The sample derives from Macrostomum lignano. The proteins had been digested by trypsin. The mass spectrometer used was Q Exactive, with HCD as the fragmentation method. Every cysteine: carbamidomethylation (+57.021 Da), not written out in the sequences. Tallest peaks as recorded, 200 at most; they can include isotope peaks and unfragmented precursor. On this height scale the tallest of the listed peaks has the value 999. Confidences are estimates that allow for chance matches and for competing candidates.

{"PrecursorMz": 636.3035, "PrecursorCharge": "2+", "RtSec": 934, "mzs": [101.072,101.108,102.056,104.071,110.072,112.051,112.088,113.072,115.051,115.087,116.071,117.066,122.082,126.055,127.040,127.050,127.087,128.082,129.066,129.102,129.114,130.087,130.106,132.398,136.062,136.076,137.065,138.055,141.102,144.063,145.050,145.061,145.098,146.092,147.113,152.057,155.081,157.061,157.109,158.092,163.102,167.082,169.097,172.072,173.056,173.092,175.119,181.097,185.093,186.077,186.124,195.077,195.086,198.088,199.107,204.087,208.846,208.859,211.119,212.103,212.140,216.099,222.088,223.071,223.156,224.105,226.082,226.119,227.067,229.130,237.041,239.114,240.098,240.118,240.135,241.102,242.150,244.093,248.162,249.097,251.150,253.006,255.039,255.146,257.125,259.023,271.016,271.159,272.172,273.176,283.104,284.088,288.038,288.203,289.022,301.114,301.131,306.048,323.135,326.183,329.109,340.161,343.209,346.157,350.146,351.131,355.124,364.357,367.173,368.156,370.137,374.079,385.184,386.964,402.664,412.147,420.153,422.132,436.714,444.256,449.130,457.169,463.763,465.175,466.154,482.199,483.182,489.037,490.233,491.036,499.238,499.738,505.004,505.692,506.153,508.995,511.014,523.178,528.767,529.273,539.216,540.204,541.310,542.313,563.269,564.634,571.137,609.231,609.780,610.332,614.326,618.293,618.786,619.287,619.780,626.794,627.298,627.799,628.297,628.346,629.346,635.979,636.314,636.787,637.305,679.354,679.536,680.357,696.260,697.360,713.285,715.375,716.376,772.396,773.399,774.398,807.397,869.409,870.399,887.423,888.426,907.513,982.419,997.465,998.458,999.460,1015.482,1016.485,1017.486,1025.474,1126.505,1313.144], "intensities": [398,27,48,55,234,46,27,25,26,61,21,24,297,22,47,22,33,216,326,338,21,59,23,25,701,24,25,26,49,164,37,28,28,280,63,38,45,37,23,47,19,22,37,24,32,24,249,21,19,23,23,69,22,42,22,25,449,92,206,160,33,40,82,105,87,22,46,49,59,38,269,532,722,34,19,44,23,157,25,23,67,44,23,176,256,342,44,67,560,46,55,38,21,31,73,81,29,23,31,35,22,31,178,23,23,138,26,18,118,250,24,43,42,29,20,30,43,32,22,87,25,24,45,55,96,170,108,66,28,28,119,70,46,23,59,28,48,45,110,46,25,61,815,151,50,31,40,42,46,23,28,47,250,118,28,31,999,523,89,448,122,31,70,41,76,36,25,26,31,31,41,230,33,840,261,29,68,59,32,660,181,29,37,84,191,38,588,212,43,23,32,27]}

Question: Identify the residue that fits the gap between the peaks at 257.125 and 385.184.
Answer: The gap amounts to 128.059; the matching residue is glutamine (Q) at residue mass 128.059.

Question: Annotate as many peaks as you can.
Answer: 101.072 -> a1, 112.088 -> Imm-R-NH3, 117.066 -> int. GS-CO, 127.050 -> int. GS-H2O, 129.114 -> Imm-R, 141.102 -> int. AP-CO, 145.061 -> int. GS, 145.098 -> int. TA-CO, 155.081 -> int. TA-H2O, 157.109 -> y1-H2O, 158.092 -> y1-NH3, 167.082 -> int. SP-H2O, 169.097 -> int. AP, 173.056 -> int. DG, 173.092 -> int. TA, 175.119 -> y1, 181.097 -> int. PT-H2O, 185.093 -> int. SP, 199.107 -> int. PT, 216.099 -> int. QD-CO, 229.130 -> a2, 239.114 -> b2-H2O, 240.098 -> b2-NH3, 240.118 -> b2-H2O isotope, 241.102 -> b2-NH3 isotope, 244.093 -> int. QD, 255.146 -> y2-NH3, 257.125 -> b2, 272.172 -> y2, 273.176 -> y2 isotope, 301.114 -> int. QDG, 326.183 -> y3-NH3, 343.209 -> y3, 367.173 -> b3-H2O, 368.156 -> b3-NH3, 385.184 -> b3, 444.256 -> y4, 482.199 -> b4-H2O, 483.182 -> b4-NH3, 499.238 -> y10-H2O^2+, 499.738 -> y10-H2O^2+ isotope, 539.216 -> b5-H2O, 540.204 -> b5-NH3, 541.310 -> y5, 542.313 -> y5 isotope, 563.269 -> y11-H2O^2+, 610.332 -> y6-H2O, 627.298 -> prec-H2O^2+, 627.799 -> prec-H2O^2+ isotope, 628.297 -> prec-H2O^2+ 2nd isotope, 628.346 -> y6, 629.346 -> y6 isotope, 697.360 -> y7-H2O, 713.285 -> b7-H2O, 715.375 -> y7, 716.376 -> y7 isotope, 772.396 -> y8, 773.399 -> y8 isotope, 774.398 -> y8 2nd isotope, 869.409 -> y9-H2O, 870.399 -> y9-NH3, 887.423 -> y9, 888.426 -> y9 isotope, 982.419 -> b10-H2O, 997.465 -> y10-H2O, 998.458 -> y10-NH3, 999.460 -> y10-NH3 isotope, 1015.482 -> y10, 1016.485 -> y10 isotope, 1017.486 -> y10 2nd isotope, 1126.505 -> y11-NH3

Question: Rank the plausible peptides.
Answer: QQQDGSSPTAPR
Certainty: secure

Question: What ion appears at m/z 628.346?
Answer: At m/z 628.346: y6, corresponding to the last 6 residues (SPTAPR), charge 1+.